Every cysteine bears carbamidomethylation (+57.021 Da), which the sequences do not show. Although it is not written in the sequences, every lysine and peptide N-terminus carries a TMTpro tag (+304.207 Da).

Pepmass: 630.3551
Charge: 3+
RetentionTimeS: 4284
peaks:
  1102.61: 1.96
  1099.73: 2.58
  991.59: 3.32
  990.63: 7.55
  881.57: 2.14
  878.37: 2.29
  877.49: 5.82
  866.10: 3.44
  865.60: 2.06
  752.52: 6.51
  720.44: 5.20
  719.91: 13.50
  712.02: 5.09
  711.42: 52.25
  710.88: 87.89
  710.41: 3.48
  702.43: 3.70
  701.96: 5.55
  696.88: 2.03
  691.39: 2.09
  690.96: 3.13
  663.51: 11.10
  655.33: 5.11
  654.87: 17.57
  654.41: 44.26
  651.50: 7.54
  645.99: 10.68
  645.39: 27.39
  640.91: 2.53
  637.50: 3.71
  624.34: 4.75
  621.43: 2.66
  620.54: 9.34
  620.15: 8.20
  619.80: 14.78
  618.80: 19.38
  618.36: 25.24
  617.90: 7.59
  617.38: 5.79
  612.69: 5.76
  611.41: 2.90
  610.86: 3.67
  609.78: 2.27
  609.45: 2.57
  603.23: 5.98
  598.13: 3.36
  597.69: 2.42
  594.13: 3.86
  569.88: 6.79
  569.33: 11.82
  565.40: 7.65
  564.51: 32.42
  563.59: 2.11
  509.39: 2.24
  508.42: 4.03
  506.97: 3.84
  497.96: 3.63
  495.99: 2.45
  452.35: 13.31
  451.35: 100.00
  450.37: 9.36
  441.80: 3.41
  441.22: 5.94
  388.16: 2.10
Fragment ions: 451.35 = y1, 564.51 = y2, 651.50 = y3, 752.52 = y4, 450.37 = y5^2, 506.97 = y6^2, 877.49 = b5, 990.63 = b6, 569.33 = b7^2, 663.51 = b9^2, 719.91 = b10^2, 654.41 = b9-H2O^2, 710.88 = b10-H2O^2, 620.15 = b8^2 or y8-H2O^2, 452.35 = y1 M+1, 565.40 = y2 M+1, 878.37 = b5 M+1, 991.59 = b6 M+1
Leading candidate: INTDEIM[Oxidation]TSLK [99%]
Mods: oxidation on M7
Elemental formula: C69[13C]14H143N15[15N]4O27S
Monoisotopic mass: 1888.0473 Da
Mass error: -2.0 ppm
Backbone bonds with an ion: 6 of 10
From protein: Collagen alpha-1(III) chain (COL3A1, P02461)
Location: 1229-1239
Neutral mass: 1888.043 Da

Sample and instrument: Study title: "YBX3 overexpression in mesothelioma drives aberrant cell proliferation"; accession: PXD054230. The sample is from Homo sapiens. Conditions of this sample: material: cultured cells; extract: OOPS interface (RNA-bound proteins); mixed conditions: mesothelioma patient-derived cell lines 7T, 8T, 13T and healthy primary control cells. For digestion, trypsin was used. Fragmentation by CID; spectra measured on Orbitrap Fusion Lumos. Fragments were measured at unit resolution, so match them within 0.5 m/z.